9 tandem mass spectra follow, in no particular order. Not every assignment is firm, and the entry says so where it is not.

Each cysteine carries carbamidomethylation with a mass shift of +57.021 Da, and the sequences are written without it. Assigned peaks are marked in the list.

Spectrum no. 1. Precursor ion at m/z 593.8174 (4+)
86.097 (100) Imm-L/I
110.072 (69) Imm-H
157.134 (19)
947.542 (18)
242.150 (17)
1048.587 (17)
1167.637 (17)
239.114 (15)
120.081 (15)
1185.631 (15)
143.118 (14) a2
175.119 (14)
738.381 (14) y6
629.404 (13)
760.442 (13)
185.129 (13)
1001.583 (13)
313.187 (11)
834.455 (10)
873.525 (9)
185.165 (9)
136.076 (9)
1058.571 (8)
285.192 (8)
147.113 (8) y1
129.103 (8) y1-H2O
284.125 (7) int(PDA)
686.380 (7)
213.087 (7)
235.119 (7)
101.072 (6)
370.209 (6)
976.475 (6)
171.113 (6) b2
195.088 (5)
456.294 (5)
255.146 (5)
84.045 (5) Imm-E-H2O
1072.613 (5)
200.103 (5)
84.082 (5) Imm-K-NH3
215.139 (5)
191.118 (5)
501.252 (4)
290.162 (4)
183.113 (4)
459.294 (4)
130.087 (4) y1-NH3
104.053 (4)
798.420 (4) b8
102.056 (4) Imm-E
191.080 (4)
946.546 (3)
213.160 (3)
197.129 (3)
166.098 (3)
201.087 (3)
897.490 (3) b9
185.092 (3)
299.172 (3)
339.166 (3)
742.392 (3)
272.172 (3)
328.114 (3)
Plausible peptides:
1) GIGDRPTTVVLEPDALPHIEDK (confidence 60%)
2) another sequence or form (confidence 40%)

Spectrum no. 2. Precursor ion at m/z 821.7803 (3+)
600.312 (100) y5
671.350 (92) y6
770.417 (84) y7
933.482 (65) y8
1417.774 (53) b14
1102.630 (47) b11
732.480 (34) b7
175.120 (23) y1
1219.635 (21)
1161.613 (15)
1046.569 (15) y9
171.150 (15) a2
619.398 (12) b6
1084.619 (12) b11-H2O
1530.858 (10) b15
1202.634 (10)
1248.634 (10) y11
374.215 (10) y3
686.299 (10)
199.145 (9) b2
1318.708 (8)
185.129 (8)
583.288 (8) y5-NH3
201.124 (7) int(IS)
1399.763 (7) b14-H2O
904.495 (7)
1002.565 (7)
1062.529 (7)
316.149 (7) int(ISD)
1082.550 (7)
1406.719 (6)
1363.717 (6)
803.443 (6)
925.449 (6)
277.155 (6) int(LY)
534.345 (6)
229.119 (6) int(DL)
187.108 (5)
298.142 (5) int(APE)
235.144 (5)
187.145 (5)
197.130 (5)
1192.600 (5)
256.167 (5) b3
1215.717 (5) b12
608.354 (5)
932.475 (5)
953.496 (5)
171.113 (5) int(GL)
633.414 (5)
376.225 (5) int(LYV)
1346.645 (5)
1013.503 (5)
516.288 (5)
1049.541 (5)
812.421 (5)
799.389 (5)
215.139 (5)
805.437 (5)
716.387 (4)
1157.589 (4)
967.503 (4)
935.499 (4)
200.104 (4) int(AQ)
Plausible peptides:
1) VVGLLHLPGSEISDLYVAPEAQR (confidence 99%)
Theoretical neutral mass: 2462.3169 Da
Error: +0.9 ppm

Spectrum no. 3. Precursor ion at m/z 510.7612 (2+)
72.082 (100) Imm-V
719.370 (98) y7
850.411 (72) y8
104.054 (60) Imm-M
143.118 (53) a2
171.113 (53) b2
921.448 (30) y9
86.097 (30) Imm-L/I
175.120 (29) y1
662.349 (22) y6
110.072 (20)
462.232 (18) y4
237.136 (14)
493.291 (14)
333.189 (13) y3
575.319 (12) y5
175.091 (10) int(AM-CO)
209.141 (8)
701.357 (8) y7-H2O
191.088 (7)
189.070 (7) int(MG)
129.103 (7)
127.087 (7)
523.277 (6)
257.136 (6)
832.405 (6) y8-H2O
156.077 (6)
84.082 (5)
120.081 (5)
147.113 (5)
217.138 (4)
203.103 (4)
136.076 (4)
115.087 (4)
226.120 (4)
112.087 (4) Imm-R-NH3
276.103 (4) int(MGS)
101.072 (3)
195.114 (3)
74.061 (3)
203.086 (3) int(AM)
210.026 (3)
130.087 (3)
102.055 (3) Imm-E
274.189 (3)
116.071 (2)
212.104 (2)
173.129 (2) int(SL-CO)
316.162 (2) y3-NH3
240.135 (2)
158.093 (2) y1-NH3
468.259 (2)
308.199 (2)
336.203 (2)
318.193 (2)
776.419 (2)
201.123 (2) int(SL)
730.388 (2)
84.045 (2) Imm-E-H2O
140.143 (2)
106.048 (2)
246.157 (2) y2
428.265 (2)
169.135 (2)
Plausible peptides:
1) VAMGSLESAR (confidence 99%)
Theoretical neutral mass: 1019.5070 Da
Error: +0.8 ppm

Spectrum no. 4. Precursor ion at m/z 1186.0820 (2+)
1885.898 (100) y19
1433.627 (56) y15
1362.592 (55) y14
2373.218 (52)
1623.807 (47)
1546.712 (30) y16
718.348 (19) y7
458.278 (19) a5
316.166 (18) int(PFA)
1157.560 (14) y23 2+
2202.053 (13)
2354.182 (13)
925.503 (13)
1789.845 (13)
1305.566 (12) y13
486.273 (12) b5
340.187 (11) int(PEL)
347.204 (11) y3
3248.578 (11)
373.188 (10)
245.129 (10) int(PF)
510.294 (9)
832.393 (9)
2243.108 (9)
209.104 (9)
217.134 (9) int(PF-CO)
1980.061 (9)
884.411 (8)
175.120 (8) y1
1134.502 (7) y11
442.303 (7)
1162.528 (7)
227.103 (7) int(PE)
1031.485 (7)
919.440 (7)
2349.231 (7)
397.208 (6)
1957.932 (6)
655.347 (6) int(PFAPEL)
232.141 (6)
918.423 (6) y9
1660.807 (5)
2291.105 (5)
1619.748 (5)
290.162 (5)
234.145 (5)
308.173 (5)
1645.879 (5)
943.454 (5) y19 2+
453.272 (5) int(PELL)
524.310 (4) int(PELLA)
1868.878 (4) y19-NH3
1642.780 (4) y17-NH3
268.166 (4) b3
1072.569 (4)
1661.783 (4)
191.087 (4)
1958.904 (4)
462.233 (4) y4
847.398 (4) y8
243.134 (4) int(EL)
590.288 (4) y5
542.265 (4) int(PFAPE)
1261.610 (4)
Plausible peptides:
1) GLPFAPELLAGGNSEAEGAQDATR (confidence 99%)
Theoretical neutral mass: 2370.1452 Da
Error: +1.8 ppm

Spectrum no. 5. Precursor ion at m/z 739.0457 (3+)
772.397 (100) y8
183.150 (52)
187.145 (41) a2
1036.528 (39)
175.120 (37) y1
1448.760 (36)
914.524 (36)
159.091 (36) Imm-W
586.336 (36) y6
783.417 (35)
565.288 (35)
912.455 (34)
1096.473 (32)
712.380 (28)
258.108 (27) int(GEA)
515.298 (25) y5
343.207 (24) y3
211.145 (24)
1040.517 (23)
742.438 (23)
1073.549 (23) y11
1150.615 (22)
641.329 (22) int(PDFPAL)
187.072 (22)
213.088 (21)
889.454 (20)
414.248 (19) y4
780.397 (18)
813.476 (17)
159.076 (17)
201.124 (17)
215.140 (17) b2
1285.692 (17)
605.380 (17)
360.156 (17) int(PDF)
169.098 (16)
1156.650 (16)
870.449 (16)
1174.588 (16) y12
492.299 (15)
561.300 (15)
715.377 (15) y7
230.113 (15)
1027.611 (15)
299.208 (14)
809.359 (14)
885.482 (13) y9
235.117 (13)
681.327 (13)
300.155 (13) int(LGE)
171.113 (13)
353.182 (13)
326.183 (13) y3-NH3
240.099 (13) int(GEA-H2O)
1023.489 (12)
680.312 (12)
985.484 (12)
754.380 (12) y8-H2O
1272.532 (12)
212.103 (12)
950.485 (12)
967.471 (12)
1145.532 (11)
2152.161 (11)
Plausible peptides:
1) TLPDFPALWTGMLGEATAPAR (confidence 99%)
Theoretical neutral mass: 2214.1143 Da
Error: +0.4 ppm

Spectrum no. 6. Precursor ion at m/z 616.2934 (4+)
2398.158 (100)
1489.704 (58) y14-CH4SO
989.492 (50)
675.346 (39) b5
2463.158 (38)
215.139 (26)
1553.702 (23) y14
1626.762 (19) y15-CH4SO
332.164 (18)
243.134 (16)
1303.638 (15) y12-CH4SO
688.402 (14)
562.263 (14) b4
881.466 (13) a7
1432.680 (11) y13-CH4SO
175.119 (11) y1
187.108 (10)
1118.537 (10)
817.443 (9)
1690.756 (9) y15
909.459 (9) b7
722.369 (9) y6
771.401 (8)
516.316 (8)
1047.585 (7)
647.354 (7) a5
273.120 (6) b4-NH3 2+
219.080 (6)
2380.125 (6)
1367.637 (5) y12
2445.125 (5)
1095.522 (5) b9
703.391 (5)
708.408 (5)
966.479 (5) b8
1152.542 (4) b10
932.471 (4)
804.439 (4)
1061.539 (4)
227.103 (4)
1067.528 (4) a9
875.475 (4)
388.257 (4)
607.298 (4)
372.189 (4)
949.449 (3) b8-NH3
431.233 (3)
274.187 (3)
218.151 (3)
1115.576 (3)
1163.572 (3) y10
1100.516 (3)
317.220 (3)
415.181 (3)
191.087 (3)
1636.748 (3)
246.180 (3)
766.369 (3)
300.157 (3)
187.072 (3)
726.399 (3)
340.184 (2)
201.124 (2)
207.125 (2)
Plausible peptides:
1) FREELPHGEGM[Oxidation]GPMRPYGVMR (confidence 75%)
2) FREELPHGEGMGPM[Oxidation]RPYGVMR (confidence 25%)

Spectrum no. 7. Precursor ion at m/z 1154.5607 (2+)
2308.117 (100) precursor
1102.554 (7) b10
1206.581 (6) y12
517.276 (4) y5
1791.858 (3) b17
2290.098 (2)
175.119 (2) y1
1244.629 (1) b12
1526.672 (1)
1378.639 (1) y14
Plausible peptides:
1) IREFAEAIGDAAPAYTDAEAAR (confidence 60%)
2) another sequence or form (confidence 40%)

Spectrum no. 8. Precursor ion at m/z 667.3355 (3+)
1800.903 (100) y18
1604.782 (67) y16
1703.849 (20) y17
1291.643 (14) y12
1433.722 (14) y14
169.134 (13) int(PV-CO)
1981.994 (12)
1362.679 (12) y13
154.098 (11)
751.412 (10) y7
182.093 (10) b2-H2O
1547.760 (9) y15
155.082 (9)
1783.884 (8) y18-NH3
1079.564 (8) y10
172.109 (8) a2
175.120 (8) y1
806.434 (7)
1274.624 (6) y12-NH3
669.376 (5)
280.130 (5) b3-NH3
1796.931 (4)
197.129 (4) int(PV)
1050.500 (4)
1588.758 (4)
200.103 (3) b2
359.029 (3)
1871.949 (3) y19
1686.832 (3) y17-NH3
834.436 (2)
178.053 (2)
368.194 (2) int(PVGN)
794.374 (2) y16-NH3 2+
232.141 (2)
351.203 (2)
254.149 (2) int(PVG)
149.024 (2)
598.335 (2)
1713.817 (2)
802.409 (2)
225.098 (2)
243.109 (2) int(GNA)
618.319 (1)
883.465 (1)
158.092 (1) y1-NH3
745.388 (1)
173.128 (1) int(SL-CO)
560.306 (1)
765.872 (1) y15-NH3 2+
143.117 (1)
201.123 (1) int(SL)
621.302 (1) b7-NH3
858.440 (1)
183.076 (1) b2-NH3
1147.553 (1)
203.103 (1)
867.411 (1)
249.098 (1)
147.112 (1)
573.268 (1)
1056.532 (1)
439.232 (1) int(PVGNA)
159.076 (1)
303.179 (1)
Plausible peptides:
1) QAPVGNAAPDRGDGYGVSLR (confidence 99%)
Theoretical neutral mass: 1998.9872 Da
Error: -1.2 ppm

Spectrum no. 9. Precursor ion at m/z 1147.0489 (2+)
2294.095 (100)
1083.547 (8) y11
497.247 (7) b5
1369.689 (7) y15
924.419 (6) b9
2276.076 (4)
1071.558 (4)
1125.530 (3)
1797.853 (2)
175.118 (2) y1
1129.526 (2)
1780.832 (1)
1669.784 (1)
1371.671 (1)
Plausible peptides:
1) AGRPDQPSDGAGTGTGTGGHEIVR (confidence 60%)
2) another sequence or form (confidence 40%)

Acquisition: The sample was prepared from Streptomyces rimosus subsp. rimosus. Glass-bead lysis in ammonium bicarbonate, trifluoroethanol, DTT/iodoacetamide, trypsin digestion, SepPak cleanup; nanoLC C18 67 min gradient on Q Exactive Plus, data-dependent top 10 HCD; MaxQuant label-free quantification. Proteolytic enzyme: trypsin. The peak lists were processed by MaxQuant, which moves fragments of known charge to their 1+ m/z.